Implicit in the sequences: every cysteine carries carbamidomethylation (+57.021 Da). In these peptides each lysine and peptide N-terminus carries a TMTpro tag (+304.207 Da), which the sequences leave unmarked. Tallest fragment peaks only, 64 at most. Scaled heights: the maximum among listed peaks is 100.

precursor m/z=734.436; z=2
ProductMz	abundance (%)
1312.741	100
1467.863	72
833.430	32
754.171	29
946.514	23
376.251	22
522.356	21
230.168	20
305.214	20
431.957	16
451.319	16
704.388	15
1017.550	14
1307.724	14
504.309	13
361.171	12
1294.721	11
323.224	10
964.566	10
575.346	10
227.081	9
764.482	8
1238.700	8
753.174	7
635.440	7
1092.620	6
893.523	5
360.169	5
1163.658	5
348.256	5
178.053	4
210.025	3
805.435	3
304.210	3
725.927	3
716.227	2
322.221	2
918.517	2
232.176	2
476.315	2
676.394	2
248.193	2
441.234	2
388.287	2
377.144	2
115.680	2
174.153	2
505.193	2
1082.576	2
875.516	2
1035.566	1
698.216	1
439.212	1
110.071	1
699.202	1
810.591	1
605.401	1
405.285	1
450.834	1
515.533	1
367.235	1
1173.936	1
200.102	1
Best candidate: AQAEEIAK (prob. 99%)
Monoisotopic mass: 1466.8590 Da
Intensity explained: 52%
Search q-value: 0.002
Stretches of unproven order: none
Fragment annotation:
m/z 451.319: y_1
m/z 522.356: y_2
m/z 635.440: y_3
m/z 764.482: y_4
m/z 893.523: y_5
m/z 964.566: y_6
m/z 1092.620: y_7
m/z 376.251: b_1
m/z 504.309: b_2
m/z 575.346: b_3
m/z 704.388: b_4
m/z 833.430: b_5
m/z 946.514: b_6
m/z 1017.550: b_7
m/z 875.516: y_5-H2O
m/z 348.256: a_1
m/z 476.315: a_2
m/z 676.394: a_4
m/z 805.435: a_5
m/z 918.517: a_6
m/z 725.927: precursor-NH3++
m/z 1467.863: precursor
m/z 305.214: intact tag

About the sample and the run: The proteins underwent trypsin digestion. The spectra were recorded on Orbitrap Exploris 480. Peaks come from MaxQuant's processed lists, in which most multiply charged fragments are given as 1+.